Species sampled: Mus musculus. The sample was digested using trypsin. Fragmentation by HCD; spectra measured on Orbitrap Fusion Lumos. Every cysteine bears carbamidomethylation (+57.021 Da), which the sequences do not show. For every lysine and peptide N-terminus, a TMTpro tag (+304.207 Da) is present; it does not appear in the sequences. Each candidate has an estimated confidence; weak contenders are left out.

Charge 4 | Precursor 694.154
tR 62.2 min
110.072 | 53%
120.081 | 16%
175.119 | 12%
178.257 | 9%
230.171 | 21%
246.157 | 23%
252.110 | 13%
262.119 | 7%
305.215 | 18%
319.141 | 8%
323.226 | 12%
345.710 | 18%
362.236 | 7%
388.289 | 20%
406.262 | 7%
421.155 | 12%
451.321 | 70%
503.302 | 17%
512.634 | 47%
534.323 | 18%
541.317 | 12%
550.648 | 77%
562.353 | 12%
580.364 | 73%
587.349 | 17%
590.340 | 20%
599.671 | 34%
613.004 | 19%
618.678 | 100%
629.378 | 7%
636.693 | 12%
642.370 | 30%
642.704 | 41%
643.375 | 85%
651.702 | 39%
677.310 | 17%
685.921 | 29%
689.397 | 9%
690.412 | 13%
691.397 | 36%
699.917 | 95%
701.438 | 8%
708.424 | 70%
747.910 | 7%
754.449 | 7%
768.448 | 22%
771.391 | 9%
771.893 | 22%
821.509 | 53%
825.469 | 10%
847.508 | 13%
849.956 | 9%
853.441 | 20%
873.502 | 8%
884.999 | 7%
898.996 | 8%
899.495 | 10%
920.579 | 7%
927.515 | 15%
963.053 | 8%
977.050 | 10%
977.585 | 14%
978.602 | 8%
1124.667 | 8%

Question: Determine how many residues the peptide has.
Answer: Residues: 16.

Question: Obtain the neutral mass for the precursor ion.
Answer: The m/z less the proton mass (1.00728), all multiplied by 4, is 2772.587 Da.

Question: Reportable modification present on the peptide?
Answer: No modification to report.

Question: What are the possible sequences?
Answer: {"TQFGDKIHNFGVIQEK": 0.99}

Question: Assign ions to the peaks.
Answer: y1 451.32, y2 580.36, y3 708.42, y4 821.51, y5 920.58, y7 1124.67, b1 406.26, b2 534.32, b5 853.44, b6^2 643.38, b7^2 699.92, b8^2 768.45, b8^3 512.63, b9^2 825.47, b9^3 550.65, b10^2 899.00, b10^3 599.67, b11^2 927.52, b11^3 618.68, b12^2 977.05, b12^3 651.70, b13^3 689.40, y2-H2O 562.35, y3-H2O 690.41, y3-NH3 691.40, y3-H2O^2 345.71, int(HN) 252.11, int(NF) 262.12, int(NFG) 319.14, H immonium 110.07, F immonium 120.08, whole tag 305.22, b10^2 iso1 899.50

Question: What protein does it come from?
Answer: Very long-chain specific acyl-CoA dehydrogenase, mitochondrial (Acadvl, P50544), residues 368 to 383.

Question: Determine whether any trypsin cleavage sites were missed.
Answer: Total missed: 1 (after K6).

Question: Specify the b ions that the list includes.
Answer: b1, b2, b5, b6, b7, b8, b9, b10, b11, b12 and b13.